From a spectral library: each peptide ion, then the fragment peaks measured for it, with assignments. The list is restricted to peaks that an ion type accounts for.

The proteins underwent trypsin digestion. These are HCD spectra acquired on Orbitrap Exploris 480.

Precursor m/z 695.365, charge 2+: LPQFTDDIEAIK
101.071,26 imm. Q|129.102,18 y1-H2O|130.086,9 y1-NH3|147.113,29 y1|183.149,24 a2
211.144,20 b2|260.197,11 y2|331.233,10 y3|373.185,13 int(PQF)|581.294,16 y10-H2O(2+)
629.813,14 y11-H2O(2+)|630.312,28 y11-NH3(2+)|638.823,100 y11(2+)|688.391,9 y6|803.412,14 y7
904.462,34 y8|1051.530,61 y9|1162.572,14 y10-NH3|1179.589,24 y10
Reliability: 99%